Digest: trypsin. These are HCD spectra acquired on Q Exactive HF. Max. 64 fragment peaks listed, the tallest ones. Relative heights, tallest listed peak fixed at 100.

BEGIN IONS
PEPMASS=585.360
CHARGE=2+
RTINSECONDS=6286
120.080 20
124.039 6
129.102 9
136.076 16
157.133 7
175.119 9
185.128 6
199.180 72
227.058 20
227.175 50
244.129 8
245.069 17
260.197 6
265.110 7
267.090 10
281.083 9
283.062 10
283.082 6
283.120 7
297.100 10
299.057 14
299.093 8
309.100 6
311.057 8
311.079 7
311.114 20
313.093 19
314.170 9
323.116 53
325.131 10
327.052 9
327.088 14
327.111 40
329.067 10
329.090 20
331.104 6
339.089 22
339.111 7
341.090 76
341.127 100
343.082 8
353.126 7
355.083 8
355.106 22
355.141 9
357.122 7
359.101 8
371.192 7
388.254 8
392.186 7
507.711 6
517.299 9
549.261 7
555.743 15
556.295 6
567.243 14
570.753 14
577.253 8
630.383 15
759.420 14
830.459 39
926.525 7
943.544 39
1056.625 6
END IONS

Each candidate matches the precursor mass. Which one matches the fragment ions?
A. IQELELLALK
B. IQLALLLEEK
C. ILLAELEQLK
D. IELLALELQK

(C)
For the b and y ions, the match counts are 3 for A, 1 for B, 9 for C and 4 for D.

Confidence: 0.99
What each peak is: y1-H2O 129.10; a2 199.18; b2 227.18; y2 260.20; int(LAE) 314.17; int(LEQ) 371.19; y3 388.25; y4 517.30; y5 630.38; y6 759.42; y7 830.46; y8-NH3 926.53; y8 943.54; y9 1056.63